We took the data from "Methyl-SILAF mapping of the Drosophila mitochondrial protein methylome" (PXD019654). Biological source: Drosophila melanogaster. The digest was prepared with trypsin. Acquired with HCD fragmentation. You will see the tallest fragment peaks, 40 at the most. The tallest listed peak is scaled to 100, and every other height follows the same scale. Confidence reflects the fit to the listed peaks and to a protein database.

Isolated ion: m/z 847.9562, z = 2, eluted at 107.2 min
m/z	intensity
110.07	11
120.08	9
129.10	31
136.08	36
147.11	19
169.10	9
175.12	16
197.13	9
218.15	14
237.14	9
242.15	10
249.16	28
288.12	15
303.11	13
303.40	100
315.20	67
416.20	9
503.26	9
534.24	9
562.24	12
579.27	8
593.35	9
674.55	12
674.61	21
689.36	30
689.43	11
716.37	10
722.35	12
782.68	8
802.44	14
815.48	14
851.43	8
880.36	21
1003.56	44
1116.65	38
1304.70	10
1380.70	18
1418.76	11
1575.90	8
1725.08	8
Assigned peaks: [(120.08, "F immonium"), (129.10, "y1-H2O"), (136.08, "Y immonium"), (147.11, "y1"), (169.10, "internal-PA"), (197.13, "internal-VP"), (218.15, "y2"), (242.15, "internal-IGA"), (249.16, "a2"), (303.11, "internal-NGM"), (315.20, "y3"), (416.20, "internal-NGMI"), (562.24, "b5-NH3"), (579.27, "b5"), (689.43, "y6"), (1003.56, "y10"), (1116.65, "y11"), (1304.70, "y13"), (1380.70, "b13"), (1418.76, "y14")]
Ranking:
1. LYNGMIGAADKFVPAK	99%
Mods: none; Chemical formula: C78H123N19O21S; Calculated mass: 1693.8862 Da; Precursor mass error: +6.9 ppm; Matched intensity: 54%; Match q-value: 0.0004; From protein: Mitochondrial pyruvate carrier (Mpc2a, Q9VHB1); Position in protein: 31-46; Protein's organism: Drosophila melanogaster; Measured neutral mass: 1693.898 Da